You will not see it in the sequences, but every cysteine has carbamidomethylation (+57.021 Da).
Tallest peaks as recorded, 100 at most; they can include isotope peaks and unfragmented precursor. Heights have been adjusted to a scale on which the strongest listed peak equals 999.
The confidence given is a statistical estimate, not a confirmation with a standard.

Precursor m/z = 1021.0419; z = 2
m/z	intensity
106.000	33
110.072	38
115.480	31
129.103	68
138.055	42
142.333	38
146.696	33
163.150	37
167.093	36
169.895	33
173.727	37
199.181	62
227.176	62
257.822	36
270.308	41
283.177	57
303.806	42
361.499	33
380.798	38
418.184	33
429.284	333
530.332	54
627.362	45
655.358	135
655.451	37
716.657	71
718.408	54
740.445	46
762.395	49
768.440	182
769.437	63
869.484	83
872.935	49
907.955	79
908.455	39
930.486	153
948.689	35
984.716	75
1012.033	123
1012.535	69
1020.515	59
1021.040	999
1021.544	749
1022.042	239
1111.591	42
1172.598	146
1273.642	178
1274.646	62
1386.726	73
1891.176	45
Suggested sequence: LIAYGHLTGNAPDSTTPGKK (probable, 90%)
Modifications: none; Calculated monoisotopic mass: 2040.0640 Da; Protein: Brefeldin A-inhibited guanine nucleotide-exchange protein 1 (ARFGEF1, Q9Y6D6); Protein's organism: Homo sapiens; Measured neutral mass: 2040.069 Da; Order not shown by the fragments: A3-G5, G9-A11, P12-D13, S14-T15, P17-K20
Fragment assignments: p^2+ 1021.040, p^2+ iso1 1021.544, y4 429.284, p^2+ iso2 1022.042, b7 768.440, y13 1273.642, y9 930.486, y12 1172.598, b6 655.358, p-H2O^2+ 1012.033, b8 869.484, y18^2+ 907.955, y14 1386.726, p-H2O^2+ iso1 1012.535, y1-H2O 129.103, b7 iso1 769.437, y13 iso1 1274.646, a2 199.181, b2 227.176, PGK internal 283.177, y7 718.408, y5 530.332, y15^2+ 762.395, a7 740.445, a6 627.362, b11 1111.591, y18^2+ iso1 908.455, immonium H 110.072

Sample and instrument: The sample was sourced from Homo sapiens. Experimental condition: material: kidney tissue; method: LC-MS/MS, Q Exactive HF. Proteolytic enzyme: trypsin. The technique used to fragment the peptides was HCD.